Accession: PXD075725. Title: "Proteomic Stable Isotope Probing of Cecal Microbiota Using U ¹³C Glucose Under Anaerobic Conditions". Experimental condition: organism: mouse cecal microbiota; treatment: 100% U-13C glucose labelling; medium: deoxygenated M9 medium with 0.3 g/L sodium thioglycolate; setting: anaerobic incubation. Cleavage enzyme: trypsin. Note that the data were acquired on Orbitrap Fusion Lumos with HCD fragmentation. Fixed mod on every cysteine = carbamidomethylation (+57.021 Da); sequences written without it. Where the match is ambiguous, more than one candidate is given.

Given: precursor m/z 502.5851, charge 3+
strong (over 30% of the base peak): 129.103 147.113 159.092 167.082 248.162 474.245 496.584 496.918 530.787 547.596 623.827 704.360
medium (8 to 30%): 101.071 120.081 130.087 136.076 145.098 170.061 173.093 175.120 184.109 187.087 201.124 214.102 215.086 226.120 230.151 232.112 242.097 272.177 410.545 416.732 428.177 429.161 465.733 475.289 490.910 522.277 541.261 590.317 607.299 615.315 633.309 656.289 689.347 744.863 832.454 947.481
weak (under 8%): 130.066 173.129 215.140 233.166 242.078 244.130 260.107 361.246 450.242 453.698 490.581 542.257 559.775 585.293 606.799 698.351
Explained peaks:
- 159.092: Imm-W
- 496.918: precursor-H2O+++ isotope
- 496.584: precursor-H2O+++
- 129.103: y1-H2O
- 623.827: y10++
- 530.787: y9++
- 474.245: y8++
- 248.162: y2
- 147.113: y1
- 704.360: y6
- 416.732: y7++
- 429.161: b3-NH3
- 130.087: y1-NH3
- 656.289: b5-H2O
- 947.481: y8
- 242.097: b2-H2O
- 475.289: y4
- 590.317: y5
- 615.315: y10-NH3++
- 232.112: a2
- 541.261: b4-H2O
- 522.277: y9-NH3++
- 689.347: y11++
- 428.177: b3-H2O
- 465.733: y8-NH3++
- 230.151: y2-H2O
- 832.454: y7
- 101.071: a1
- 260.107: b2
- 361.246: y3
- 244.130: DK internal
- 215.140: IT internal
Match: QMWLDKNDNITK [0.99]
Modifications: none | Elemental formula: C65H104N18O21S | Intensity explained: 67% | Cleavages seen: 11 of 11